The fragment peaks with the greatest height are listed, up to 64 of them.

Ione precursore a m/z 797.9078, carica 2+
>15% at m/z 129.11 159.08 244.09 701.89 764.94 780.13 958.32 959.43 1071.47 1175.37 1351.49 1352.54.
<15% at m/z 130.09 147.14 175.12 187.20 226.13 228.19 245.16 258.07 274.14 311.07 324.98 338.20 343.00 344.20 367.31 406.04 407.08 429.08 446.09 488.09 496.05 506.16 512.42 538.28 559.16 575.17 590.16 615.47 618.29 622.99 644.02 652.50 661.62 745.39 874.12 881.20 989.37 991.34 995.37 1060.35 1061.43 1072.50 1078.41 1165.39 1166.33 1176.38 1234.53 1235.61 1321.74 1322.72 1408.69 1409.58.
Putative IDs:
1. SVSSYISVQERDPK | 0.99
Modified residues: none
Molecular formula: C68H111N19O25
Calculated mass: 1593.7999 Da
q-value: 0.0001
Taxon: Xenopus laevis
Precursor neutral mass: 1593.801 Da
Residues whose order the peaks leave open: S1-V2, S7-Q9, E10-D12
Annotation:
m/z 147.14: y1
m/z 244.09: y2
m/z 644.02: y5
m/z 958.32: y8
m/z 1071.47: y9
m/z 1234.53: y10
m/z 1321.74: y11
m/z 1408.69: y12
m/z 187.20: b2
m/z 274.14: b3
m/z 1351.49: b12
m/z 129.11: y1-H2O
m/z 226.13: y2-H2O
m/z 652.50: y11-H2O++
m/z 745.39: y13-H2O++
m/z 343.00: b4-H2O
m/z 506.16: b5-H2O
m/z 159.08: a2
m/z 496.05: a5
m/z 959.43: y8 M+1
m/z 1072.50: y9 M+1
m/z 1322.72: y11 M+1
m/z 1352.54: b12 M+1
m/z 1409.58: y12 M+1

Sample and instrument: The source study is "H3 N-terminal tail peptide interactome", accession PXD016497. Source species: Xenopus laevis. The protein sample was treated with trypsin for digestion. Run on Orbitrap Fusion, fragmented with HCD. Expect fragment mass errors of up to 0.5 m/z.